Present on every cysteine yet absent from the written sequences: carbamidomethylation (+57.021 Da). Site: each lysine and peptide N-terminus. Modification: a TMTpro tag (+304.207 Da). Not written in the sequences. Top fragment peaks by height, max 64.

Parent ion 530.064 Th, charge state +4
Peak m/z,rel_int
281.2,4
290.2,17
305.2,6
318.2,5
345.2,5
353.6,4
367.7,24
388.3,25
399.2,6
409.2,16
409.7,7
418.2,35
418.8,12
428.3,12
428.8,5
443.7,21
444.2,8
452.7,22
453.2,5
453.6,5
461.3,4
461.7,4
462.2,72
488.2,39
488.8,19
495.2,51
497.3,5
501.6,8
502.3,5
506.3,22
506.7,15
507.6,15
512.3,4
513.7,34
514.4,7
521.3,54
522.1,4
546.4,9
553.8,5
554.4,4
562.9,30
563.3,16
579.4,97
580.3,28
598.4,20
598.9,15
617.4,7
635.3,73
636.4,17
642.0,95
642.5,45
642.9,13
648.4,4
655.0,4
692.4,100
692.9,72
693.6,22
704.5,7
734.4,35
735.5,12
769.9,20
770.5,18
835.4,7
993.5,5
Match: SENVTSALKPHGIR 99%
Elemental formula: C80[13C]14H159N23[15N]4O27
Calculated monoisotopic mass: 2116.2250 Da
Intensity explained: 59%
Backbone bonds with an ion: 9 of 13
Species: Streptomyces formicae
Residues whose order the peaks leave open: S1-E2, P10-H11, G12-R14
Ions assigned:
y5++: 290.2
y3: 345.2
y9+++: 428.3
y10+++: 462.2
b7-H2O++: 488.2
y11+++: 495.2
b7++: 497.3
y6++: 506.3
b2: 521.3
y7++: 562.9
y5: 579.4
y5 isotope: 580.3
y8++: 598.4
b3-H2O: 617.4
b3: 635.3
b3 isotope: 636.4
y9++: 642.0
y10++: 692.4
b4: 734.4
b4 isotope: 735.5
b9++: 769.9
b5: 835.4
b7: 993.5

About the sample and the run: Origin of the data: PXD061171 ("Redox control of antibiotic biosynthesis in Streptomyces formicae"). Sample organism: Streptomyces formicae. The sample: material: whole-cell biomass; medium: SFM agar; time: 5 days growth. Digest: trypsin. The mass spectrometer used was Orbitrap Eclipse, with CID as the fragmentation method. Expect fragment mass errors of up to 0.5 m/z.